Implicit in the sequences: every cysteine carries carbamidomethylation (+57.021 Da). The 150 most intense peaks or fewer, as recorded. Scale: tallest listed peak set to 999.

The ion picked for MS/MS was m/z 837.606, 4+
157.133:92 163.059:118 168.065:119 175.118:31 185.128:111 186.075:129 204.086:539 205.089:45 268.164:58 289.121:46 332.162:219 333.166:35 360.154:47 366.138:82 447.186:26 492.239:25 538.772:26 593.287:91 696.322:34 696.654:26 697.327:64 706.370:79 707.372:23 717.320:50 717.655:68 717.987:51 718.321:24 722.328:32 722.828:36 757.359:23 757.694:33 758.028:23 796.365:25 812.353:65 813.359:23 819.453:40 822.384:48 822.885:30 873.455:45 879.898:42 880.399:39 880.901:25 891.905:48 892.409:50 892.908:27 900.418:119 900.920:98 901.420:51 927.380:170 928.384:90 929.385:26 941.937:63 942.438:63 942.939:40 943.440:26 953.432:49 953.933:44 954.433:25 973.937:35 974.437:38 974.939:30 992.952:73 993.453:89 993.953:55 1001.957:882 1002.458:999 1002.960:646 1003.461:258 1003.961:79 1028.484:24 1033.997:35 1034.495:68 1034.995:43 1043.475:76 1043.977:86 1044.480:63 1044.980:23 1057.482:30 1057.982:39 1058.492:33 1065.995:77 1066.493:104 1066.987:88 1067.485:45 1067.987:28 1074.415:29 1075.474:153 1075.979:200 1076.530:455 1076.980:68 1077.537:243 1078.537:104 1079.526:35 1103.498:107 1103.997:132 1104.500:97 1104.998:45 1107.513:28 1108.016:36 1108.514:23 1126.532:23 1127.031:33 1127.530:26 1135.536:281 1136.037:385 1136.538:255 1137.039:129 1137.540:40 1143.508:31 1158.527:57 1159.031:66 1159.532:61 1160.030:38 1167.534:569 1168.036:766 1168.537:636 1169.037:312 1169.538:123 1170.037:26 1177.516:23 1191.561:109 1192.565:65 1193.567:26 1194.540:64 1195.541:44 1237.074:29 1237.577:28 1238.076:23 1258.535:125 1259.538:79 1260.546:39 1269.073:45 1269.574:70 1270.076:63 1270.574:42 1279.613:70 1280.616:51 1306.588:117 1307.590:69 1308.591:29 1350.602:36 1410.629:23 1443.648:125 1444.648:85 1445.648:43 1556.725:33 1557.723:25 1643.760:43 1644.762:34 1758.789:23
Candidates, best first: {"ALM[+15.9949]PFDSLHDDPCLLTN[+1216.4229]R": 0.90}
Chemical formula: C137H219N27O65S2 | From protein: Myeloperoxidase (Mpo, P11247) | Location: 349-366 | Protein's organism: Mus musculus
Labelled peaks:
m/z 157.133: a2+
m/z 168.065: HexNAc-2H2O
m/z 175.118: y1+
m/z 185.128: b2+
m/z 186.075: HexNAc-H2O
m/z 204.086: HexNAc
m/z 205.089: HexNAc M+1
m/z 268.164: b3-CH4SO+
m/z 332.162: b3+
m/z 333.166: b3+ M+1
m/z 360.154: int. PFD
m/z 366.138: HexHexNAc
m/z 447.186: int. PFDS
m/z 697.327: int. PFDSLH
m/z 873.455: y7+
m/z 891.905: y15-NH3++
m/z 892.409: y15-NH3++ M+1
m/z 892.908: y15-NH3++ M+2
m/z 900.418: y15++
m/z 900.920: y15++ M+1
m/z 901.420: y15++ M+2
m/z 941.937: y16-CH4SO++
m/z 942.438: y16-CH4SO++ M+1
m/z 942.939: y16-CH4SO++ M+2
m/z 943.440: y16-CH4SO++ M+3
m/z 973.937: y16++
m/z 974.437: y16++ M+1
m/z 974.939: y16++ M+2
m/z 1028.484: b9+
m/z 1065.995: Y0++
m/z 1066.493: Y0++ M+1
m/z 1066.987: Y0++ M+2
m/z 1067.485: Y0++ M+3
m/z 1143.508: b10+
m/z 1167.534: Y1++
m/z 1168.036: Y1++ M+1
m/z 1168.537: Y1++ M+2
m/z 1169.037: Y1++ M+3
m/z 1194.540: b11-CH4SO+
m/z 1195.541: b11-CH4SO+ M+1
m/z 1258.535: b11+
m/z 1259.538: b11+ M+1
m/z 1260.546: b11+ M+2
m/z 1269.073: Y2++
m/z 1269.574: Y2++ M+1
m/z 1270.076: Y2++ M+2
m/z 1270.574: Y2++ M+3

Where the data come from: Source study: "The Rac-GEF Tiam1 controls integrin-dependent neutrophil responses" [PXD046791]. The sample derives from Mus musculus. Conditions of this sample: material: neutrophils; treatment: fMLP; bait GST-Rac1-G15A; extract: GST-Rac1-G15A pull-down, high-pH reversed-phase fractions. The protease used was trypsin. Spectra were recorded on Orbitrap Fusion Lumos using HCD fragmentation.